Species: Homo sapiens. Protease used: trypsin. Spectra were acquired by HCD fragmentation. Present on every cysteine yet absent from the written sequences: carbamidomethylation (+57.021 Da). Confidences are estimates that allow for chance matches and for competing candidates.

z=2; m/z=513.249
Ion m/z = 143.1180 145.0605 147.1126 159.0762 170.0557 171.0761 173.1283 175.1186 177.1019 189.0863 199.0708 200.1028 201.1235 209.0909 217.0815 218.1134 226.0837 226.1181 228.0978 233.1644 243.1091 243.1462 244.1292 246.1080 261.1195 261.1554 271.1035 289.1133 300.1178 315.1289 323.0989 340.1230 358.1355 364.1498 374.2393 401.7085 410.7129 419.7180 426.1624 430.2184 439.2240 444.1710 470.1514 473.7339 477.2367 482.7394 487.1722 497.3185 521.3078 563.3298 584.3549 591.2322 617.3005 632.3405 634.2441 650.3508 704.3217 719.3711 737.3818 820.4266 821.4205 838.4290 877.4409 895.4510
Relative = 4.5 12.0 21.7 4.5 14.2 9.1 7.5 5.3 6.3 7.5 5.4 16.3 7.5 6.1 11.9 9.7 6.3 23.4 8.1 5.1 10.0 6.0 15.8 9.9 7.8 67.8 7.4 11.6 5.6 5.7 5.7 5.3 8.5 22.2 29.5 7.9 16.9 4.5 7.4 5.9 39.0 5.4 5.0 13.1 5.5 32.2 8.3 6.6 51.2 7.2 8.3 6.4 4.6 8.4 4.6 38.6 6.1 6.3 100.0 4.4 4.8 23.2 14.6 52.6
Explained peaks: 147.1126 (y1 +K); 261.1554 (y2 +N); 374.2393 (y3 +L); 521.3078 (y4 +F); 650.3508 (y5 +E); 737.3818 (y6 +S); 838.4290 (y7 +T); 419.7180 (y7²⁺); 895.4510 (y8 +G); 289.1133 (b3 +(+43.01)-SGT); 243.1462 (y2-H2O); 244.1292 (y2-NH3); 632.3405 (y5-H2O); 719.3711 (y6-H2O); 820.4266 (y7-H2O); 410.7129 (y7-H2O²⁺); 877.4409 (y8-H2O); 439.2240 (y8-H2O²⁺); 170.0557 (b2-H2O); 271.1035 (b3-H2O); 358.1355 (b4-H2O); 634.2441 (b6-H2O); 261.1195 (a3); 159.0762 (GT internal); 171.0761 (TS-H2O internal); 189.0863 (TS internal); 199.0708 (SE-H2O internal); 217.0815 (SE internal); 228.0978 (GTS-H2O internal); 246.1080 (GTS internal); 364.1498 (SEF internal); 477.2367 (SEFL internal)
Rank 1: (+43.01)-SGTSEFLNK
Match probability: 0.99
Calculated mass: 1024.4825 Da | Intensity explained: 70% | Bond coverage: 8 of 8 | Source protein: Endoplasmin (HSP90B1, P14625) | Position in protein: 169-177